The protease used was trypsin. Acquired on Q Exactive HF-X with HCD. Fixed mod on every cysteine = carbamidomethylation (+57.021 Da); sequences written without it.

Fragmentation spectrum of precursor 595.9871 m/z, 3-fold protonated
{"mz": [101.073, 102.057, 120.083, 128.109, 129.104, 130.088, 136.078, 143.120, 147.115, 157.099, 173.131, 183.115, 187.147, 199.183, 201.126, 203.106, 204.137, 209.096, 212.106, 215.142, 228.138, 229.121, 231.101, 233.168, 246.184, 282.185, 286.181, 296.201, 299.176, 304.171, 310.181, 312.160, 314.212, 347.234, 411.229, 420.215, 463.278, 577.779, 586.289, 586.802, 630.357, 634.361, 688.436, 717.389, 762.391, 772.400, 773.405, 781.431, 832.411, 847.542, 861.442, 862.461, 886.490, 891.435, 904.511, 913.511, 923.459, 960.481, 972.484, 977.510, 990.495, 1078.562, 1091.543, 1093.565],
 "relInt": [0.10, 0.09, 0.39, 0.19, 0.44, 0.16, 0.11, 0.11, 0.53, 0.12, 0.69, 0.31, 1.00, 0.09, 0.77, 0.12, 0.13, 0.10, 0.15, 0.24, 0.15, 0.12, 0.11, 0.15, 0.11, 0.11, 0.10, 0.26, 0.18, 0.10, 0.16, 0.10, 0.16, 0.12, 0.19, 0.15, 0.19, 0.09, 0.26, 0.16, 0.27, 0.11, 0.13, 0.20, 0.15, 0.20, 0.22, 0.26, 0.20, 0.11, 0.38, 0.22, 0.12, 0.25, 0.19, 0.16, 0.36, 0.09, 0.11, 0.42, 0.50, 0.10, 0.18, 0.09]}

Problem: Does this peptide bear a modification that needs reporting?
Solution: No, none to report.

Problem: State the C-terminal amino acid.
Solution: K, that is, lysine.

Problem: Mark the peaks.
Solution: {"imm Q": 101.073, "imm E": 102.057, "y1-H2O": 129.104, "y1-NH3": 130.088, "y1": 147.115, "a2": 173.131, "b2-H2O": 183.115, "b2": 201.126, "y2": 204.137, "b3-H2O": 296.201, "b3": 314.212, "y4": 420.215, "y11-NH3^2": 577.779, "y11^2": 586.289, "y6": 630.357, "y7": 717.389, "y8": 832.411, "y9": 960.481}

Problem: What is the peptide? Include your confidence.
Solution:
1. LSIISTPNQDSPLSEGK (0.99)

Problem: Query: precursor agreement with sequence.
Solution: The m/z calculates to 595.9791, so the error is +13.3 ppm.

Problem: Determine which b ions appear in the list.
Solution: b2 and b3.

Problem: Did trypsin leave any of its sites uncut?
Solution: It has none.

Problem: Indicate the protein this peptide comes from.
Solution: Superoxide dismutase (CKN69_12315, A0A2R8A1D1, Carnobacterium divergens), residues 141 to 157; number of other genes with the same peptide: 1.